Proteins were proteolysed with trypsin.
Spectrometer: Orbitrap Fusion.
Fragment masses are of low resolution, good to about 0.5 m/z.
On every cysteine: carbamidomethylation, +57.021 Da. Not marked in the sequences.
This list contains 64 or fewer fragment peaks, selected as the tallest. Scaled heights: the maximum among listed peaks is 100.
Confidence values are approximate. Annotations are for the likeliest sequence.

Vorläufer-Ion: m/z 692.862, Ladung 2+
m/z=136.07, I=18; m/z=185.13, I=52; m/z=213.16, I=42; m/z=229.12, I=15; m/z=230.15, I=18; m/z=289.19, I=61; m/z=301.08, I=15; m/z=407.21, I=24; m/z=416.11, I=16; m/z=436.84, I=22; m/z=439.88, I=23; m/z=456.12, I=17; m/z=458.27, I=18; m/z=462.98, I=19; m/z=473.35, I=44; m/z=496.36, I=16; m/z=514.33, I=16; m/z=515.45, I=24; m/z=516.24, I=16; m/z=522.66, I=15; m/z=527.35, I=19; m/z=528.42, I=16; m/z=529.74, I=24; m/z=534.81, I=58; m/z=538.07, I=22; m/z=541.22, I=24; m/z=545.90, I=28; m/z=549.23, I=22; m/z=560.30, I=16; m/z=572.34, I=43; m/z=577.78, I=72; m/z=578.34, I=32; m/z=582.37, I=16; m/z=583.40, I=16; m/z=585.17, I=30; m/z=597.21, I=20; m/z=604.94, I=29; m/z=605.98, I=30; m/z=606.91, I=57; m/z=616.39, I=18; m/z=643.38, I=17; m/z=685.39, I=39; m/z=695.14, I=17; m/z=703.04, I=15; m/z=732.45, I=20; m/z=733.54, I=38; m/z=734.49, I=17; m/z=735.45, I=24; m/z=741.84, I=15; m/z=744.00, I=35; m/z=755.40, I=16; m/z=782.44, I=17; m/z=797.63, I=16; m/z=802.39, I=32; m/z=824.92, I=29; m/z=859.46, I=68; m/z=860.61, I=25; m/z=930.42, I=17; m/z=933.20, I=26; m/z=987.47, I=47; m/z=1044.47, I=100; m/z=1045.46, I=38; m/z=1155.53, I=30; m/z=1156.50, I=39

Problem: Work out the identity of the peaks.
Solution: a2 = 185.13 | b2 = 213.16 | y3 = 289.19 | y5 = 473.35 | y12 2+ = 522.66 | y6 = 572.34 | y8 = 802.39 | y9 = 859.46 | y9 isotope = 860.61 | y10 = 930.42 | y11 = 987.47 | y12 = 1044.47 | y12 isotope = 1045.46

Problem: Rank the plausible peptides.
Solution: LVQGGAGDDVALGGR
Estimated confidence: 0.99
Other contenders: none found

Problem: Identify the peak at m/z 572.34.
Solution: m/z 572.34 is assigned as y6, that is, the last 6 residues (VALGGR), charge 1+.

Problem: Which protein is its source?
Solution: Hemolysin-type calcium-binding region (Tery_2710, Q111C6), residues 143 to 157.

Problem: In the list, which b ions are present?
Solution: b2.